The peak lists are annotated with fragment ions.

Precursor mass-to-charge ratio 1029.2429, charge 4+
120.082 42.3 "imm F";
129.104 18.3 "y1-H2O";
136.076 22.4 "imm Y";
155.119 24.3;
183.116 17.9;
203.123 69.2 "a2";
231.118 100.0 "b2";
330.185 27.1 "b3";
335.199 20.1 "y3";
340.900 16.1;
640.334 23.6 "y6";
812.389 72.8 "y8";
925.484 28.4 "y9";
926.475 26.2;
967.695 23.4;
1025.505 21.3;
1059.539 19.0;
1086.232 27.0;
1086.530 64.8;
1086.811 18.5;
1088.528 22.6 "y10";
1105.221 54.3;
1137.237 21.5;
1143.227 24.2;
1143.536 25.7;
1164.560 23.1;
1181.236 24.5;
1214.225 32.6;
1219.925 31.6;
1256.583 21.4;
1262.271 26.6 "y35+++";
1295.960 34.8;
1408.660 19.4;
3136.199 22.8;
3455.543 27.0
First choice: VMVEDNNGPTGADAAIEKELLKNAEWDDYLGDFASTSK (low)
Measured neutral mass: 4112.942 Da

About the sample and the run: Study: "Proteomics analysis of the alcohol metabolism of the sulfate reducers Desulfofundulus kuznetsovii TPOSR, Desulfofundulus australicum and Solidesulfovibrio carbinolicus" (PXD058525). Conditions of this sample: material: cells; genotype: wild type; treatment: electron donor: ethanol; dose: 20 mM; medium: sulfate basal medium with cobalt and vitamin B12; time: mid-exponential phase. Digestion protease: trypsin. For these measurements the instrument was Orbitrap Exploris 480 and fragmentation was done by HCD.